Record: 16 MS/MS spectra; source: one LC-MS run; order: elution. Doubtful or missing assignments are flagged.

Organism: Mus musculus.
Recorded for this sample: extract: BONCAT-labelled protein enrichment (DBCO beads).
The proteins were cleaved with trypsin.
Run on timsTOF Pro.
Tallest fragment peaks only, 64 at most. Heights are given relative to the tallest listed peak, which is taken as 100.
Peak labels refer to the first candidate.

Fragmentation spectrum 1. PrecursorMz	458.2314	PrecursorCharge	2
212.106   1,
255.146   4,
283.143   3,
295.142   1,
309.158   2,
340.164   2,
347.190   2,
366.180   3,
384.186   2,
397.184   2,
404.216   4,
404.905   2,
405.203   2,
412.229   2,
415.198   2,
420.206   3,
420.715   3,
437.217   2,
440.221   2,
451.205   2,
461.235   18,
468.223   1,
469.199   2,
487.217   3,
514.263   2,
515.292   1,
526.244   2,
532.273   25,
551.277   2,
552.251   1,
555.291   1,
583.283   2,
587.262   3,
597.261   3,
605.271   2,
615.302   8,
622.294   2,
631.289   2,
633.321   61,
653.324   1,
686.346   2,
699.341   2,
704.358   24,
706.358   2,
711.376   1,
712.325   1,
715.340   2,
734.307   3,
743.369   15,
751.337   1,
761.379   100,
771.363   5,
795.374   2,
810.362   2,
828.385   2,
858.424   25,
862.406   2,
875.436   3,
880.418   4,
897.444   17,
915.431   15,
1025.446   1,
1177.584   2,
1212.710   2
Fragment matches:
  347.19 y3+ +AEK
  404.22 y4+ +G
  461.24 y5+ +G
  532.27 y6+ +A
  633.32 y7+ +T
  704.36 y8+ +A
  761.38 y9+ +G
  858.42 y10+ +P
  212.11 b3+ +GPG
  283.14 b4+ +A
  384.19 b5+ +T
  514.26 y6-H2O+
  615.30 y7-H2O+
  686.35 y8-H2O+
  743.37 y9-H2O+
  420.72 y10-H2O++
  366.18 b5-H2O+
  437.22 b6-H2O+
  622.29 b9-H2O+
  751.34 b10-H2O+
  255.15 a4+
Leading candidate: GPGATAGGAEK
Confidence: 99%
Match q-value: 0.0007
Protein: Ras-related protein Rab-1A (Rab1a, P62821)
Species: Mus musculus
Residues whose order the peaks leave open: A9-K11

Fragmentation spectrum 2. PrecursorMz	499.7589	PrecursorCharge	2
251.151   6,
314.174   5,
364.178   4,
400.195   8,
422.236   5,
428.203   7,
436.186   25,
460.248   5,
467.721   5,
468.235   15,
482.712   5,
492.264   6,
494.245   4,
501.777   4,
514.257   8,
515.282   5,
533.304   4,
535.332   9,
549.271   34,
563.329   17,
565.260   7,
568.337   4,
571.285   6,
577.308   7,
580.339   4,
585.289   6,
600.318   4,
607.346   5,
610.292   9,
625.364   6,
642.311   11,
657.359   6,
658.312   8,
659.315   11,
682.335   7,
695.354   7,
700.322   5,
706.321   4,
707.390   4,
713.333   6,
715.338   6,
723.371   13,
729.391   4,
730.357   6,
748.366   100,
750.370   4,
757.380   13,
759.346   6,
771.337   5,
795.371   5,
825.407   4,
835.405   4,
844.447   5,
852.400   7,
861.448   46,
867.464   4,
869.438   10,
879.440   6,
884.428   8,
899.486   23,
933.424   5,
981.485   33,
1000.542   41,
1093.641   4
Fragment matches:
  436.19 y3+ +C[+57.0215]EK
  549.27 y4+ +L
  748.37 y6+ +AQ
  861.45 y7+ +I
  251.15 b2+ +HI
  563.33 b5+ +AQL
  723.37 b6+ +C[+57.0215]
  852.40 b7+ +E
  659.32 y5-H2O+
  730.36 y6-H2O+
  535.33 a5+
Leading candidate: HIAQLC[+57.0215]EK
Confidence: 99%
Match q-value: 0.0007
Residues whose order the peaks leave open: A3-Q4

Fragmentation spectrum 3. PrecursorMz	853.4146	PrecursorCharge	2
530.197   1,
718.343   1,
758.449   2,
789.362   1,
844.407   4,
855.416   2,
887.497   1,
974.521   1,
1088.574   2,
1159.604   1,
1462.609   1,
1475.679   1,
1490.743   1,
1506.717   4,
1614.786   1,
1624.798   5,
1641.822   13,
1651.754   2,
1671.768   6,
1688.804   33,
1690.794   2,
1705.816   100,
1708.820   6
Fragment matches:
  758.45 y7+
  887.50 y8+ +E
  974.52 y9+ +S
  1088.57 y10+ +N
  1159.60 y11+ +A
  718.34 y13++ +M[+15.9949]E
  1506.72 y14+ +A
  844.41 precursor-H2O++
  1705.82 precursor+
Leading candidate: QAAM[+15.9949]EANSEGSLTRPK
Confidence: 90%
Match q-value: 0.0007
Protein: Complexin-1 (Cplx1, P63040)
Species: Mus musculus
Residues whose order the peaks leave open: Q1-A2, M4-E5, G10-K16

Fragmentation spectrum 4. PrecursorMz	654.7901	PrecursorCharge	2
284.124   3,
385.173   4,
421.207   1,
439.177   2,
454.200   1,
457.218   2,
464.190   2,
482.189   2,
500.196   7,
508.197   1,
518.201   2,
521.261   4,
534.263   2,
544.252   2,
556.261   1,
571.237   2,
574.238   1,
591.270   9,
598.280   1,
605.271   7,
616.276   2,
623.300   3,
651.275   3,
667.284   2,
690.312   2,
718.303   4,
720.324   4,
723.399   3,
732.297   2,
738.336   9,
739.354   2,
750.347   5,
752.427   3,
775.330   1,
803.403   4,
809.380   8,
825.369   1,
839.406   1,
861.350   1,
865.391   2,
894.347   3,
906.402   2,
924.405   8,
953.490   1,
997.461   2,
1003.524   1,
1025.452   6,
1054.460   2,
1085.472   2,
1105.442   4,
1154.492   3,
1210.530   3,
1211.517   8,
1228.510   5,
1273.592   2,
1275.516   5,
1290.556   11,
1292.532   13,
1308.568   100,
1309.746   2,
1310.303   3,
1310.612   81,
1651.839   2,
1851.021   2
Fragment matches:
  591.27 y6+
  738.34 y7+ +F
  809.38 y8+ +A
  924.41 y9+ +D
  1025.45 y10+ +T
  1154.49 y11+ +E
  1211.52 y12+ +G
  284.12 b3+ +PGE
  385.17 b4+ +T
  500.20 b5+ +D
  571.24 b6+ +A
  718.30 b7+ +F
  775.33 b8+ +G
  1105.44 b11+ +NSE
  574.24 y6-NH3+
  720.32 y7-H2O+
  906.40 y9-H2O+
  454.20 y9-NH3++
  482.19 b5-H2O+
  690.31 a7+
  1308.57 precursor+
Leading candidate: PGETDAFGNSEGK
Confidence: 99%
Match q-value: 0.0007
Protein: Glutaminase kidney isoform, mitochondrial (Gls, D3Z7P3)
Species: Mus musculus
Residues whose order the peaks leave open: N9-E11, G12-K13

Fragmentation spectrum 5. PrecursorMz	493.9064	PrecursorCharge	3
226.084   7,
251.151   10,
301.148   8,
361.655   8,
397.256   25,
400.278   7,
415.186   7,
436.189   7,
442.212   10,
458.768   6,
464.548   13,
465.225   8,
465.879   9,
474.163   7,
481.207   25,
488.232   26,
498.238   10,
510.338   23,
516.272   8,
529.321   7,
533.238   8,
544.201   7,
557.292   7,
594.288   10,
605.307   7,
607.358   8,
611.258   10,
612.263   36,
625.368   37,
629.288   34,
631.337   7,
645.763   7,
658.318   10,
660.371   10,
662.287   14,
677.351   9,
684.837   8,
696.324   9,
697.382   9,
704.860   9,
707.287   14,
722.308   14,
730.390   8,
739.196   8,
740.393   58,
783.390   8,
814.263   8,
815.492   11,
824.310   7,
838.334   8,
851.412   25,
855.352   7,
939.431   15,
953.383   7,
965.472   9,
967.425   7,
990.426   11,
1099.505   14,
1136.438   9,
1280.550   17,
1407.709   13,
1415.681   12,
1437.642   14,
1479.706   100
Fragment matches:
  397.26 y3+ +HLK
  510.34 y4+ +I
  625.37 y5+ +D
  740.39 y6+ +D
  965.47 y8+ +D[-18.0106]Q
  612.26 b6+
  855.35 b8+ +QD
  607.36 y5-H2O+
  696.32 y12-NH3++
  722.31 b7-H2O+
  488.23 precursor-NH3+++
  1479.71 precursor+
  481.21 internal-DDIH
Leading candidate: ALSQDD[-18.0106]QDDIHLK
Confidence: 25%
Runners-up: ALSQD[-18.0106]DQDDIHLK, 5%; something else, 70%
The fragments leave the site open.

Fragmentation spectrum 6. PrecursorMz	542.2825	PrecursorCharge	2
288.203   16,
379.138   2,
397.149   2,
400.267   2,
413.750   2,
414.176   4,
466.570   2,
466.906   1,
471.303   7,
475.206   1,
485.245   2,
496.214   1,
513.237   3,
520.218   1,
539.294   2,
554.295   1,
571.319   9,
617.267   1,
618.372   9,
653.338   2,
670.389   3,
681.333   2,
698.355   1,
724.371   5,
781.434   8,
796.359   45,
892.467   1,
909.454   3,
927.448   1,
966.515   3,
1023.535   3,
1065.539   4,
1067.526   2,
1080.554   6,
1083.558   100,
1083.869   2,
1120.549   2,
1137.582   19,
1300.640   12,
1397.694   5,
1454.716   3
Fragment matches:
  288.20 y2+ +LR
  571.32 y5+ +PAD
  670.39 y6+ +V
  413.75 y7++ +R
  414.18 b4+
  513.24 b5+ +V
  681.33 b7+ +PA
  796.36 b8+ +D
  909.45 b9+ +L
  554.30 y5-NH3+
  397.15 b4-NH3+
  496.21 b5-NH3+
  485.25 a5+
  653.34 a7+
  1083.56 precursor+
Leading candidate: [+27.9949]-GGDRVPADLR
Confidence: 40%
Runners-up: [+27.9949]-GGDRVPADIR, 40%; something else, 20%
I/L variants: identical fragment masses.

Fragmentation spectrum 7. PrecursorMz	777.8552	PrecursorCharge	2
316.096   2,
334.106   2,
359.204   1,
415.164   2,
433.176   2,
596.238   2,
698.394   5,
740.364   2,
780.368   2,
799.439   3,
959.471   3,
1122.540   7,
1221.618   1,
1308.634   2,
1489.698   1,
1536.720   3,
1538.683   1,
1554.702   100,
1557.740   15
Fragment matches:
  359.20 y3+ +PSR
  698.39 y6+ +PNK
  799.44 y7+ +T
  959.47 y8+ +C[+57.0215]
  1122.54 y9+ +Y
  1308.63 y11+ +SV
  334.11 b3+ +[+27.9949]-SMS
  433.18 b4+ +V
  596.24 b5+ +Y
  316.10 b3-H2O+
  415.16 b4-H2O+
  1554.70 precursor+
Leading candidate: [+27.9949]-SMSVYC[+57.0215]TPNKPSR
Confidence: 85%
Runners-up: something else, 15%
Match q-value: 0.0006
Protein: Sarcoplasmic/endoplasmic reticulum calcium ATPase 2 (Atp2a2, O55143)
Species: Mus musculus
Residues whose order the peaks leave open: S1-M2, P8-K10, P11-R13

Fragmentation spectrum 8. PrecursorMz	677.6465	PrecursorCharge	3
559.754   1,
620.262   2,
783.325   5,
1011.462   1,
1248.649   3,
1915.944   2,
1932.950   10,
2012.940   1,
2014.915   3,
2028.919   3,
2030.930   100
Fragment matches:
  620.26 y5+
  783.33 y6+ +Y
  559.75 b10-NH3++
  2030.93 precursor+
Leading candidate: RAS[+79.9663]GKEALQNIYDQSDR
Confidence: 45%
Runners-up: something else, 55%

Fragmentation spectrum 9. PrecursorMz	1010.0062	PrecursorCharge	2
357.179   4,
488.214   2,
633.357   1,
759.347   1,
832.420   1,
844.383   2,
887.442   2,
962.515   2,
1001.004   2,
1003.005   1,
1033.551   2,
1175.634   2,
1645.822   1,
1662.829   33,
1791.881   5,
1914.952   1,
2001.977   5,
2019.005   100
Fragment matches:
  633.36 y5+
  962.52 y8+ +TEV
  1033.55 y9+ +A
  1175.63 y11+ +AA
  1662.83 y15+
  1791.88 y16+ +E
  357.18 b3+ +NLE
  844.38 b7+
  1645.82 y15-NH3+
  887.44 y16-H2O++
  1001.00 precursor-H2O++
  2019.01 precursor+
  488.21 internal-PEW[+3.9949]A
Leading candidate: NLEPEW[+3.9949]AAAATEVKEQTK
Confidence: 35%
Runners-up: something else, 65%

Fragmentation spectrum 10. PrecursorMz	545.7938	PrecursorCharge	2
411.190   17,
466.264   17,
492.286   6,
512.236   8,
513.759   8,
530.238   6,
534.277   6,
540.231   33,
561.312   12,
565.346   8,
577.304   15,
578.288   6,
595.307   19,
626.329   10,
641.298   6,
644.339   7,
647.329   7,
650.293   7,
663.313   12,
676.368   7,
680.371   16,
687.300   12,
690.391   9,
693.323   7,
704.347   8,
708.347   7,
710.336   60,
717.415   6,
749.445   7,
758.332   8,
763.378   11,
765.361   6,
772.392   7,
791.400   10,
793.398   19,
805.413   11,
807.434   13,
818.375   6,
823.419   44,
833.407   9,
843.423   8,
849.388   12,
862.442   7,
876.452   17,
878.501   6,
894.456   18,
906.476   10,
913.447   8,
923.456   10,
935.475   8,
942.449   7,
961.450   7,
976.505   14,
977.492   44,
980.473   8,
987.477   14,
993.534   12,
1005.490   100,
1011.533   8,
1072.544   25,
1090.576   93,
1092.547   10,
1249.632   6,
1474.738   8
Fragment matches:
  466.26 y4+
  595.31 y5+ +E
  710.34 y6+ +D
  823.42 y7+ +L
  894.46 y8+ +A
  977.49 y9+ +T[-18.0106]
  772.39 b7+
  843.42 b8+ +A
  805.41 y7-H2O+
  876.45 y8-H2O+
  1090.58 precursor+
Leading candidate: IT[-18.0106]ALDEFATK
Confidence: 90%
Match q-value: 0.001
Protein: Spectrin alpha chain, non-erythrocytic 1 (Sptan1, P16546)
Species: Mus musculus
Residues whose order the peaks leave open: T9-K10

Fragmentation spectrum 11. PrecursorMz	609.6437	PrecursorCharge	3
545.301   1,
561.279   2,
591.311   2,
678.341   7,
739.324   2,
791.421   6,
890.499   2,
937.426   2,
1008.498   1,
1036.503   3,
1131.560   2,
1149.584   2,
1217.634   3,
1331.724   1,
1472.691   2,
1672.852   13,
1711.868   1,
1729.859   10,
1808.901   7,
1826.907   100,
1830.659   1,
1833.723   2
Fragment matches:
  591.31 y5+
  678.34 y6+ +S
  791.42 y7+ +I
  890.50 y8+ +V
  1331.72 y12+
  1672.85 y15+ +PED
  1729.86 y16+ +G
  739.32 b7+
  937.43 b9+ +PT
  1036.50 b10+ +V
  1149.58 b11+ +I
  1711.87 y16-H2O+
  1131.56 b11-H2O+
  1008.50 a10+
  1826.91 precursor+
Leading candidate: PGPEDDKPTVISELSSR
Confidence: 99%
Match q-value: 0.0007
Protein: SH3 and multiple ankyrin repeat domains protein 3 (Shank3, Q4ACU6)
Species: Mus musculus
Residues whose order the peaks leave open: P3-D5, D6-K7, P8-T9, E13-R17

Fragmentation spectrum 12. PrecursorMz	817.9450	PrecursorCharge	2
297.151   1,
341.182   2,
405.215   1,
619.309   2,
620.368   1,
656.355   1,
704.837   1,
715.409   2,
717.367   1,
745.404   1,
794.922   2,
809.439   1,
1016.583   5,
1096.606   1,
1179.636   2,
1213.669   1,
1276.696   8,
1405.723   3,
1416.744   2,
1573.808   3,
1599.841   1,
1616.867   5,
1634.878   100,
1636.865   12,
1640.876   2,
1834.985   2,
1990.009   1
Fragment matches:
  620.37 y5+
  1016.58 y9+
  1179.64 y10+ +Y
  1276.70 y11+ +P
  619.31 b5+
  1213.67 b11+
  405.22 y3-NH3+
  341.18 b3-H2O+
  809.44 precursor-NH3++
  1634.88 precursor+
Leading candidate: [+27.9949]-TTKPYPADIVVQFK
Confidence: 35%
Runners-up: something else, 65%

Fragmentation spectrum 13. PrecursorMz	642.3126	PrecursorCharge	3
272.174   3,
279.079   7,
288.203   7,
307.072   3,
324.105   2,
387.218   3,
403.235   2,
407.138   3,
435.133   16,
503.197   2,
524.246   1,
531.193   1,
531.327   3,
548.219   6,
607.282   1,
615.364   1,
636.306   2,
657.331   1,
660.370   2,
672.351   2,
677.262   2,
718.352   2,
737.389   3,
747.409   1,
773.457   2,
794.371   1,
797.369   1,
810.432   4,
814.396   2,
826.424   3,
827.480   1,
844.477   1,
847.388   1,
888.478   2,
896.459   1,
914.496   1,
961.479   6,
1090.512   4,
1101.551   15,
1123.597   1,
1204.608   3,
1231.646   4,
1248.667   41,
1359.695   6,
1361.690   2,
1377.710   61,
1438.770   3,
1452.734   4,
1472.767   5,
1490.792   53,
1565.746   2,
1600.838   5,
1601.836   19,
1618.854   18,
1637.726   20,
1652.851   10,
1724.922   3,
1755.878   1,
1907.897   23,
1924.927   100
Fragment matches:
  288.20 y2+ +IR
  403.24 y3+ +D
  531.33 y4+ +K
  660.37 y5+ +E
  773.46 y6+ +L
  888.48 y7+ +D
  1248.67 y10+ +FGR
  1377.71 y11+ +E
  1490.79 y12+ +L
  1618.85 y13+ +Q
  307.07 b2+ +C[+39.9949]Y
  435.13 b3+ +Q
  548.22 b4+ +L
  677.26 b5+ +E
  1637.73 b13+
  1231.65 y10-NH3+
  1359.70 y11-H2O+
  1472.77 y12-H2O+
  737.39 y12-NH3++
  1600.84 y13-H2O+
  1601.84 y13-NH3+
  531.19 b4-NH3+
  279.08 a2+
  407.14 a3+
  636.31 precursor-H2O+++
  1924.93 precursor+
Leading candidate: C[+39.9949]YQLEFGRDLEKDIR
Confidence: 75%
Runners-up: something else, 25%

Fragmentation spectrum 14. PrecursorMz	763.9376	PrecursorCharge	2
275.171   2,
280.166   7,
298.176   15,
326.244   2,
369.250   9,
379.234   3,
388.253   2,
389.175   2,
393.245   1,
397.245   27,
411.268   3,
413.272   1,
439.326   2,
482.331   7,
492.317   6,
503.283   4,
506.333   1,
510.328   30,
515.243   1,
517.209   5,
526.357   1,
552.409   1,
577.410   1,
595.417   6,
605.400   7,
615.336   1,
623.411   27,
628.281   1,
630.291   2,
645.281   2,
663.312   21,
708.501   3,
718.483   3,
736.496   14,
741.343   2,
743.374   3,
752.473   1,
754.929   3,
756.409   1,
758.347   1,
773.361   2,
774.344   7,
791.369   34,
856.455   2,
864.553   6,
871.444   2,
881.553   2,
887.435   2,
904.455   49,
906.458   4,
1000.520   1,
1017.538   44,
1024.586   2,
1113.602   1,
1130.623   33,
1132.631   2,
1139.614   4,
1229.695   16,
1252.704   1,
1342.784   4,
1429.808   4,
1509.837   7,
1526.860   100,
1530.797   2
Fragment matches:
  275.17 y2+ +QK
  388.25 y3+ +I
  503.28 y4+ +D
  663.31 y5+ +C[+57.0215]
  791.37 y6+ +Q
  904.46 y7+ +L
  1017.54 y8+ +L
  1130.62 y9+ +L
  1229.70 y10+ +V
  1342.78 y11+ +I
  1429.81 y12+ +S
  298.18 b3+ +PSI
  397.25 b4+ +V
  510.33 b5+ +L
  623.41 b6+ +L
  736.50 b7+ +L
  864.55 b8+ +Q
  1024.59 b9+ +C[+57.0215]
  1139.61 b10+ +D
  1252.70 b11+ +I
  773.36 y6-H2O+
  774.34 y6-NH3+
  887.44 y7-NH3+
  1000.52 y8-NH3+
  1113.60 y9-NH3+
  280.17 b3-H2O+
  379.23 b4-H2O+
  492.32 b5-H2O+
  605.40 b6-H2O+
  718.48 b7-H2O+
  369.25 a4+
  482.33 a5+
  595.42 a6+
  708.50 a7+
  754.93 precursor-H2O++
  1526.86 precursor+
  326.24 internal-IVL
  439.33 internal-IVLL
  517.21 internal-LQC[+57.0215]D
Leading candidate: PSIVLLLQC[+57.0215]DIQK
Confidence: 99%
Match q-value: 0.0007
Protein: Visinin-like protein 1 (Vsnl1, P62761)
Species: Mus musculus
Residues whose order the peaks leave open: Q12-K13

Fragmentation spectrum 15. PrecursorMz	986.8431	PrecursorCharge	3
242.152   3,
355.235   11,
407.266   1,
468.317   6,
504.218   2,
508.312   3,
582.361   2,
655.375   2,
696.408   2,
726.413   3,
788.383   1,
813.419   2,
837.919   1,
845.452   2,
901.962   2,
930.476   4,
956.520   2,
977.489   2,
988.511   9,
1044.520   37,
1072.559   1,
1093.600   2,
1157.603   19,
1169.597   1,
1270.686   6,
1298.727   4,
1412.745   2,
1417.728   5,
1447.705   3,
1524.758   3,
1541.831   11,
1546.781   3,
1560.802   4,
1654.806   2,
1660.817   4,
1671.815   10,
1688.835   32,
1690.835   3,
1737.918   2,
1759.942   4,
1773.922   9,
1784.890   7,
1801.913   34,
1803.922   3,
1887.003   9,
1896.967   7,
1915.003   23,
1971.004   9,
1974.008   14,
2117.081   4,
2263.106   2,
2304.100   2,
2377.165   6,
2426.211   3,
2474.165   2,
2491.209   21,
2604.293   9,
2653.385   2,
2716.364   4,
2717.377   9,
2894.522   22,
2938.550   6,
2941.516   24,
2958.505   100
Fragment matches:
  407.27 y3+ +FLK
  508.31 y4+ +T
  655.38 y5+ +F
  726.41 y6+ +A
  930.48 y8+ +GM[+15.9949]
  1044.52 y10+ +GG
  1157.60 y11+ +I
  1270.69 y12+ +I
  2263.11 y20+
  2377.17 y21+ +N
  2491.21 y22+ +N
  2604.29 y23+ +I
  2717.38 y24+ +L
  242.15 b2+ +IQ
  355.24 b3+ +L
  468.32 b4+ +I
  582.36 b5+ +N
  696.41 b6+ +N
  1688.84 b14+
  1801.91 b15+ +I
  1915.00 b16+ +I
  1093.60 y11-CH4SO+
  2474.17 y22-NH3+
  2653.39 y24-CH4SO+
  1671.82 b14-NH3+
  1784.89 b15-NH3+
  1773.92 a15+
  1887.00 a16+
  2958.51 precursor+
Leading candidate: IQLINNMLDKVNEM[+31.9898]IIGGGM[+15.9949]AFTFLK
Confidence: 90%
Protein: Phosphoglycerate kinase 1 (Pgk1, P09411)
Species: Mus musculus
Residues whose order the peaks leave open: I1-Q2, M7-M14, G19-M20, F24-K26

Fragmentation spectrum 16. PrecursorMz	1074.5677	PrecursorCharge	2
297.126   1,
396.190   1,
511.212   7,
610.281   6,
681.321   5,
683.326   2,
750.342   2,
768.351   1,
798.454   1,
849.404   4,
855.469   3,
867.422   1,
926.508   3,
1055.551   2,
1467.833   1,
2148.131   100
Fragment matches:
  798.45 y8+
  855.47 y9+ +G
  926.51 y10+ +A
  1055.55 y11+ +E
  1467.83 y15+
  396.19 b4+
  511.21 b5+ +D
  610.28 b6+ +V
  681.32 b7+ +A
  768.35 b8+ +S
  867.42 b9+ +V
  750.34 b8-H2O+
  849.40 b9-H2O+
  2148.13 precursor+
Leading candidate: [-18.0106]-EGQVDVASVLLEAGAAHSLATK
Confidence: 40%
Runners-up: something else, 60%